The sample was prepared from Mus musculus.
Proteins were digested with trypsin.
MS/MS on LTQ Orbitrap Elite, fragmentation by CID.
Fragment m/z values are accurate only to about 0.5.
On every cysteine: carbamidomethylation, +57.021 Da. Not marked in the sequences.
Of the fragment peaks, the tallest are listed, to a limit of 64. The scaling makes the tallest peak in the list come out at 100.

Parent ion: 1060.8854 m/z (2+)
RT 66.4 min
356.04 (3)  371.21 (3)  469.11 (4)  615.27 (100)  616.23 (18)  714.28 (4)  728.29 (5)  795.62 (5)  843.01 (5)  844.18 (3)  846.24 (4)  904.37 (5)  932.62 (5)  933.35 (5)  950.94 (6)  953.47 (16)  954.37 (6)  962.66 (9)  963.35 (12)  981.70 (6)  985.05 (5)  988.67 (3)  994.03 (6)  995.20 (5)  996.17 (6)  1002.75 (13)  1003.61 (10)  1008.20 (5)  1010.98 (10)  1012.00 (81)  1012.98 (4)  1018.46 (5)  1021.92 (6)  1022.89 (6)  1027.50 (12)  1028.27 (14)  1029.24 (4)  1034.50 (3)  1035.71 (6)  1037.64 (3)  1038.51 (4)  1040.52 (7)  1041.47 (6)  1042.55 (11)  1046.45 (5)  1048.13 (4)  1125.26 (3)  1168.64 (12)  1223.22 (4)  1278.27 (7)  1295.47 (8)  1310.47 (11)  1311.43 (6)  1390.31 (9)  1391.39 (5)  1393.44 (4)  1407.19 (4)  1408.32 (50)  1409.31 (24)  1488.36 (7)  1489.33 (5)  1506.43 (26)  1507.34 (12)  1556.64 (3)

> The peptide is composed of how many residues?
Peptide length = 17 residues.

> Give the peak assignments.
y5 615.27 | p-H3PO4 2+ 1012.00 | b12-H3PO4 1408.32 | b12 1506.43 | b12-H3PO4 isotope 1409.31 | y5 isotope 616.23 | b9-H3PO4 1027.50 | b12 isotope 1507.34 | b11-NH3 1390.31 | y11-H3PO4 1295.47 | y10 1278.27 | b12-H2O 1488.36 | y15 2+ 981.70 | b11-NH3 isotope 1391.39 | b6 728.29 | y11 1393.44 | y6 714.28 | b11 1407.19 | y12 1556.64 | b9 1125.26 | y3-H2O 371.21

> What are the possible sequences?
SAYQDYDS(ph)DS(ph)DVPEELK [99%]

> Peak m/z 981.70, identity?
The signal at m/z 981.70 is annotated y15 2+: the last 15 residues (YQDYDSDSDVPEELK), charge 2+.

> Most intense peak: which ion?
m/z 615.27 = y5; the last 5 residues (PEELK), charge 1+.

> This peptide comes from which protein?
Syndetin (Vps50, Q8CI71), residues 552 to 568.